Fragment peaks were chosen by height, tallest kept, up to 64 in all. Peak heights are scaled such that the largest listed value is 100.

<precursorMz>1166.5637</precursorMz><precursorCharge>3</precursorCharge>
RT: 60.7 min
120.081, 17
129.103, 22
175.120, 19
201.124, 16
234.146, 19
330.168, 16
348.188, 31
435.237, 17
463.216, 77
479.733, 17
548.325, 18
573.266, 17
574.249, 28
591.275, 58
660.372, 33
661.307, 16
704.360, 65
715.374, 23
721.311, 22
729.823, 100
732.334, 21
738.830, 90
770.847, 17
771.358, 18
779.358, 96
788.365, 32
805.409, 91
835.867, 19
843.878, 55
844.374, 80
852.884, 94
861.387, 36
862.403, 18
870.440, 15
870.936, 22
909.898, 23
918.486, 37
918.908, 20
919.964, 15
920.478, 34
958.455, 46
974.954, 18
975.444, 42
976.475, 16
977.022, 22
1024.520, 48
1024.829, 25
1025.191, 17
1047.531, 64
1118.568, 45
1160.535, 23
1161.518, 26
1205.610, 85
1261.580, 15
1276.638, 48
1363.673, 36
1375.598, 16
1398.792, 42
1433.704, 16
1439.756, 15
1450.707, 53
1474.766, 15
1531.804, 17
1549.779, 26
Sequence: TPLMM(+15.99)AAENGQTNTVEMLVSSASAELTLQDNSK (0.50); TPLM(+15.99)MAAENGQTNTVEMLVSSASAELTLQDNSK (0.45)
Same sequence; the site is what is uncertain.
Source protein: Serine/threonine-protein phosphatase 6 regulatory ankyrin repeat subunit A (ANKRD28, O15084); Location: 858-890; Taxon: Homo sapiens
Assignments for the leading candidate:
* 805.41 = y7
* 1205.61 = y11
* 463.22 = y4
* 704.36 = y6
* 1047.53 = y9
* 591.28 = y5
* 1450.71 = y14
* 1276.64 = y12
* 1118.57 = y10
* 975.44 = b9
* 918.49 = y8
* 861.39 = b8
* 1363.67 = y13
* 348.19 = y3
* 574.25 = y5-NH3
* 1549.78 = y15
* 1160.54 = precursor-H2O+++
* 129.10 = y1-H2O
* 732.33 = b7
* 234.15 = y2
* 573.27 = y5-H2O
* 201.12 = internal-TV
* 661.31 = b6
* 330.17 = internal-TVE
* 1375.60 = b13

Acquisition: Sample from Homo sapiens. Digestion enzyme: trypsin. Acquired with HCD fragmentation.